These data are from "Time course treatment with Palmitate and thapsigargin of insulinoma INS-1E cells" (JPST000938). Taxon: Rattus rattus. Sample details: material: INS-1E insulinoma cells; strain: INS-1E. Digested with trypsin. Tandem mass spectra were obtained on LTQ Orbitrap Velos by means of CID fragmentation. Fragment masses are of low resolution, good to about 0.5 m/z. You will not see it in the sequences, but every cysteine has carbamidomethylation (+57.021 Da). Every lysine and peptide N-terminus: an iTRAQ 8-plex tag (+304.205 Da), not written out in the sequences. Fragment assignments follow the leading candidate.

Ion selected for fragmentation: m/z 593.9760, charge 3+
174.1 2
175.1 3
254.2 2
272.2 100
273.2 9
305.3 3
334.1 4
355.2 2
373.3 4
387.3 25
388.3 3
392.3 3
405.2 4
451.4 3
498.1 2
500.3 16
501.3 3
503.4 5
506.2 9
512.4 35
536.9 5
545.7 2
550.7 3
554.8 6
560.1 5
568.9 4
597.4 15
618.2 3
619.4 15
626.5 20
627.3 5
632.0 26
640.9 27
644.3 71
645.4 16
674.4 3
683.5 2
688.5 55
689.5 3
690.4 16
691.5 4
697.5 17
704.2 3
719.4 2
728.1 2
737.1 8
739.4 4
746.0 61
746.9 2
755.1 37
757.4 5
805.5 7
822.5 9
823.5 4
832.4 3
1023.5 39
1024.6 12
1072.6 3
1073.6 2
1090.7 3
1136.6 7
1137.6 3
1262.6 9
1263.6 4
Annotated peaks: 175.1 = y1, 254.2 = y2-H2O, 272.2 = y2, 387.3 = y3, 388.3 = y3 13C, 392.3 = b1, 500.3 = y4, 501.3 = y4 13C, 503.4 = b6-H2O 2+, 506.2 = b2, 512.4 = b6 2+, 545.7 = y9 2+, 568.9 = b7 2+, 597.4 = b8 2+, 619.4 = b3, 632.0 = b9-H2O 2+, 640.9 = b9 2+, 644.3 = y6, 645.4 = y6 13C, 688.5 = b10-H2O 2+, 690.4 = b4, 691.5 = b4 13C, 697.5 = b10 2+, 739.4 = y7-H2O, 746.0 = b11-H2O 2+, 755.1 = b11 2+, 757.4 = y7, 805.5 = b5, 1023.5 = b6, 1024.6 = b6 13C, 1072.6 = y9-H2O, 1090.7 = y9, 1136.6 = b7, 1137.6 = b7 13C, 1262.6 = b9-H2O
Proposed sequence: SNLADW(diox)LGSLDPR (prob. 90%)
Modifications: dioxidation on W6; Elemental formula: C70[13C]7H122N21[15N]O26; Explained intensity: 84%; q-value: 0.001; Stretches of unproven order: none